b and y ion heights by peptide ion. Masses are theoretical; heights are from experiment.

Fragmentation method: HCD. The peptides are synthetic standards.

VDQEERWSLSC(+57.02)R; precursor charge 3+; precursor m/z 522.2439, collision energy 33
175.12 5.0 [y1]
215.10 6.4 [b2]
335.15 1.7 [y2]
343.16 1.1 [b3]
422.18 8.9 [y3]
482.74 7.5 [y7^2+]
535.27 6.2 [y4]
547.26 18.3 [y8^2+]
611.79 19.4 [y9^2+]
622.30 7.4 [y5]
675.81 60.4 [y10^2+]
733.33 100.0 [y11^2+]
757.35 0.6 [b6]
808.38 5.8 [y6]

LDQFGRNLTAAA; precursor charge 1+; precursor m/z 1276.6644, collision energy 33
357.18 4.3 [b3]
504.25 1.7 [b4]
561.27 1.7 [b5]
716.40 2.3 [y7]
717.37 12.0 [b6]
773.43 2.6 [y8]
831.41 4.6 [b7]
920.49 3.0 [y9]
1045.54 1.9 [b9]
1048.55 100.0 [y10]
1116.58 3.3 [b10]
1187.62 5.0 [b11]

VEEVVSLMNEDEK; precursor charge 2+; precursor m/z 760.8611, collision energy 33
147.11 4.6 [y1]
229.12 100.0 [b2]
276.16 11.3 [y2]
358.16 98.2 [b3]
391.18 12.2 [y3]
457.23 30.0 [b4]
483.22 0.5 [y8^2+]
520.22 10.8 [y4]
532.75 0.5 [y9^2+]
556.30 2.2 [b5]
634.27 24.9 [y5]
643.33 0.8 [b6]
765.31 35.5 [y6]
878.39 19.0 [y7]
965.42 71.3 [y8]
1064.49 50.0 [y9]
1163.56 13.9 [y10]
1292.60 14.1 [y11]
1421.65 1.7 [y12]

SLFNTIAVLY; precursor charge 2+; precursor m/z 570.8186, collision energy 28
182.08 100.0 [y1]
201.12 15.4 [b2]
295.17 58.3 [y2]
348.19 4.3 [b3]
563.28 5.0 [b5]
676.37 5.8 [b6]
747.40 18.9 [b7]
846.47 23.9 [b8]
959.56 7.3 [b9]

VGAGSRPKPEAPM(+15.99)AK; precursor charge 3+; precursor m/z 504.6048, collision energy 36
147.11 13.5 [y1]
157.10 46.3 [b2]
218.15 20.6 [y2]
228.13 3.2 [b3]
231.62 0.6 [y4^2+]
365.19 4.9 [y3]
380.19 7.6 [y7^2+]
425.75 1.0 [b9^2+]
444.24 4.9 [y8^2+]
462.24 39.3 [y4]
490.27 0.6 [b10^2+]
525.79 2.4 [b11^2+]
528.29 4.5 [b6]
533.28 17.6 [y5]
570.81 1.3 [y10^2+]
574.31 1.2 [b12^2+]
614.33 3.1 [y11^2+]
625.34 1.8 [b7]
642.84 20.8 [y12^2+]
662.32 5.8 [y6]
678.36 24.4 [y13^2+]
683.35 0.7 [b14^2+]
706.87 100.0 [y14^2+]
753.44 11.4 [b8]
759.37 10.9 [y7]
887.47 0.7 [y8]
979.53 1.3 [b10]
984.52 3.5 [y9]
1050.57 1.8 [b11]